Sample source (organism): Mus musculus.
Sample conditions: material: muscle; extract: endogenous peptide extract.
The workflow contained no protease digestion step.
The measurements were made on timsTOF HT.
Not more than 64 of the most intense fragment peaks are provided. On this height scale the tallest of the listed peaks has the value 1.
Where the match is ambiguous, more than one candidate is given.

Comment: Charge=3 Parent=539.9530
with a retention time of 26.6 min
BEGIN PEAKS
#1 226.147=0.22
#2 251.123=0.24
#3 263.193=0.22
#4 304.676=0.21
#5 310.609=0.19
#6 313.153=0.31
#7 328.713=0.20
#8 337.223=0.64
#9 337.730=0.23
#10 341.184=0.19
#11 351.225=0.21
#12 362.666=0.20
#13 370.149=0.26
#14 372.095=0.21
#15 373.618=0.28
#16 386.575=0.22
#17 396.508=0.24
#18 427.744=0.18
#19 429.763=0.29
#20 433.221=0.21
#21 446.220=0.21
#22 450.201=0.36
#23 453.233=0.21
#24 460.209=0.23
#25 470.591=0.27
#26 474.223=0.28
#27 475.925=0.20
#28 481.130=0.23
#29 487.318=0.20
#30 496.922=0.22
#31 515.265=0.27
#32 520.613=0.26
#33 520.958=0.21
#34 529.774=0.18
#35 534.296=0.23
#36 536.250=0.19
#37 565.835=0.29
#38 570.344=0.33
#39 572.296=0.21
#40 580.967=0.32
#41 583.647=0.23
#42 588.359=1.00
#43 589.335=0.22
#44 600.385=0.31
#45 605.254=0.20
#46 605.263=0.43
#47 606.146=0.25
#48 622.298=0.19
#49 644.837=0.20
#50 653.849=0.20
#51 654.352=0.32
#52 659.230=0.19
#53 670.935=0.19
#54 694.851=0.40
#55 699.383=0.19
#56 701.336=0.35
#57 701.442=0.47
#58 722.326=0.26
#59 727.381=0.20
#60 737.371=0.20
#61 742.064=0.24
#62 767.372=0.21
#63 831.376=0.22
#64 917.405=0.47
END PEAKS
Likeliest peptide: TKKMVISEEKMFF
ID confidence: 0.99
Molecular formula: C74H120N16O20S2 | Calculated monoisotopic mass: 1616.8306 Da | Precursor mass error: +4.0 ppm | Share of listed intensity explained: 30% | Bond coverage: 6 of 12 | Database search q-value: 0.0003 | Protein: Titin (Ttn, A2ASS6) | Protein positions: 10123-10135 | Measured neutral mass: 1616.837 Da
Identified fragments: 313.153: y2, 351.225: b6²⁺, 450.201: y7-H2O²⁺, 474.223: int. SEEK, 515.265: b9-NH3²⁺, 570.344: b5-H2O, 572.296: y4, 588.359: b5, 622.298: y10-NH3²⁺, 644.837: b11-NH3²⁺, 694.851: y11²⁺, 701.336: y5, 701.442: b6, 917.405: y7